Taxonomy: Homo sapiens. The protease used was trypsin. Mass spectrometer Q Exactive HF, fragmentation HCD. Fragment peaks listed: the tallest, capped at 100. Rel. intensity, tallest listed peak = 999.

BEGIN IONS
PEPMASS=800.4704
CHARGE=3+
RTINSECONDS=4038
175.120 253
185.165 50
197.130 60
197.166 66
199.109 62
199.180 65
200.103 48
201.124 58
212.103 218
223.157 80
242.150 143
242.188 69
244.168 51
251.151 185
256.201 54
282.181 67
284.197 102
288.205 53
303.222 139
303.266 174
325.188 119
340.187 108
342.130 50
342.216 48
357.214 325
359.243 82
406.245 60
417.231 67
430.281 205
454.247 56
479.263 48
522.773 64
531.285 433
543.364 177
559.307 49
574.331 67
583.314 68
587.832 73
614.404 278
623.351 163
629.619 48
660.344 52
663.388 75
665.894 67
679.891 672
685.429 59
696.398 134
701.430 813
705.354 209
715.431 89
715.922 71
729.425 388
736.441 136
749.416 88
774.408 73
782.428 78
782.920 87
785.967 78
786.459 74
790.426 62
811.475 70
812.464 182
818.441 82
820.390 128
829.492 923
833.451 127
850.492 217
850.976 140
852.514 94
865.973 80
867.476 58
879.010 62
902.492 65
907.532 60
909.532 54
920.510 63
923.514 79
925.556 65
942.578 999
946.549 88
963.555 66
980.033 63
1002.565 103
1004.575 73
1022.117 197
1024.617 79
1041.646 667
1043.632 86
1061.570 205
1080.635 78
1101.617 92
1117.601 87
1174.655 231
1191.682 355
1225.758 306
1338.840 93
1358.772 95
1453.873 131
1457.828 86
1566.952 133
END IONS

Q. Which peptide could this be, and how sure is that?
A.
1. KLDPELHLDIK(+56.03)VLQSALAAIR (prob. 90%)

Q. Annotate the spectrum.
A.
- 175.120: y1 +R
- 288.205: y2 +I
- 359.243: y3 +A
- 430.281: y4 +A
- 543.364: y5 +L
- 614.404: y6 +A
- 701.430: y7 +S
- 829.492: y8 +Q
- 942.578: y9 +L
- 1041.646: y10 +V
- 1225.758: y11 +K(+56.03)
- 1338.840: y12 +I
- 1453.873: y13 +D
- 1566.952: y14 +L
- 852.514: y15 2+ +H
- 1022.117: y18 2+ +PEL
- 242.188: b2 +KL
- 357.214: b3 +D
- 583.314: b5 +PE
- 696.398: b6 +L
- 833.451: b7 +H
- 417.231: b7 2+
- 946.549: b8 +L
- 1061.570: b9 +D
- 531.285: b9 2+
- 1174.655: b10 +I
- 587.832: b10 2+
- 1358.772: b11 +K(+56.03)
- 679.891: b11 2+
- 1457.828: b12 +V
- 729.425: b12 2+
- 785.967: b13 2+ +L
- 342.216: y3-NH3
- 811.475: y8-H2O
- 812.464: y8-NH3
- 406.245: y8-H2O 2+
- 925.556: y9-NH3
- 1024.617: y10-NH3
- 340.187: b3-NH3
- 522.773: b9-NH3 2+
- 920.510: b16-NH3 2+
- 223.157: LH-CO internal
- 242.150: LQ internal
- 251.151: LH internal
- 256.201: K(+56.03)V-CO internal
- 284.197: K(+56.03)V internal
- 342.130: DPE internal
- 479.263: LHLD internal

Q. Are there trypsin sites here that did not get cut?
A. missed=1; after K1.

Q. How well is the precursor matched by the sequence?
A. Against the calculated m/z of 800.4722, the error is -2.3 ppm.

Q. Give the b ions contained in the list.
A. b2, b3, b5, b6, b7, b8, b9, b10, b11, b12 and b13.

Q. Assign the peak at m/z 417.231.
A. mz=417.231; ion=b7 2+; description=the first 7 residues (KLDPELH), charge 2+